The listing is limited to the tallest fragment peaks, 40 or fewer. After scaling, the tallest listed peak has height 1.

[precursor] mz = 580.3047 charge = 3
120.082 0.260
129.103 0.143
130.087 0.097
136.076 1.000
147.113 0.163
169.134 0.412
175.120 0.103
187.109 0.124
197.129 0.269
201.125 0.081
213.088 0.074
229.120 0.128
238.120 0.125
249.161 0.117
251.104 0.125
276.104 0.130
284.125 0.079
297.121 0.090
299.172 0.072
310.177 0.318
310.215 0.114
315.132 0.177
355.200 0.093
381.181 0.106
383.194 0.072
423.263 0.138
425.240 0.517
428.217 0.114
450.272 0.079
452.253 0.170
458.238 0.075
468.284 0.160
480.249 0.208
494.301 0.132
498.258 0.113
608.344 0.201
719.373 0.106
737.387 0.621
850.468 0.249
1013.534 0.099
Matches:
1) ETAPVLDYLENALYK (prob. 0.99)
Monoisotopic mass: 1737.8825 Da | Precursor mass error: +5.6 ppm | Intensity explained: 77% | Bonds covered: 9 of 14 | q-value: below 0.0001 | Order not shown by the fragments: E1-V5, L6-D7
Fragment ions:
120.082 0.260 (n/a)
129.103 0.143 (y1-H2O)
130.087 0.097 (y1-NH3)
136.076 1.000 (imm(Y))
147.113 0.163 (y1)
169.134 0.412 (int. PV-CO)
175.120 0.103 (n/a)
187.109 0.124 (n/a)
197.129 0.269 (int. PV)
201.125 0.081 (int. LD-CO)
213.088 0.074 (b2-H2O)
229.120 0.128 (int. LD)
238.120 0.125 (n/a)
249.161 0.117 (n/a)
251.104 0.125 (n/a)
276.104 0.130 (n/a)
284.125 0.079 (b3-H2O)
297.121 0.090 (int. ENA-H2O)
299.172 0.072 (int. NAL)
310.177 0.318 (y2)
310.215 0.114 (int. PVL)
315.132 0.177 (int. ENA)
355.200 0.093 (n/a)
381.181 0.106 (b4-H2O)
383.194 0.072 (n/a)
423.263 0.138 (y3)
425.240 0.517 (int. PVLD)
428.217 0.114 (int. LENA)
450.272 0.079 (n/a)
452.253 0.170 (n/a)
458.238 0.075 (n/a)
468.284 0.160 (n/a)
480.249 0.208 (b5-H2O)
494.301 0.132 (y4)
498.258 0.113 (b5)
608.344 0.201 (y5)
719.373 0.106 (n/a)
737.387 0.621 (y6)
850.468 0.249 (y7)
1013.534 0.099 (y8)

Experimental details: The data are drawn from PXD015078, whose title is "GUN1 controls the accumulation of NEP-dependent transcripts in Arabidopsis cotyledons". Sample from Arabidopsis thaliana. Conditions of this sample: strain: Col-0; genotype: wild type; material: seedlings (cotyledons); treatment: none (no lincomycin); time: 6 days after sowing; extract: soluble protein fraction. Protease for the digest: trypsin. Data were collected on Q Exactive.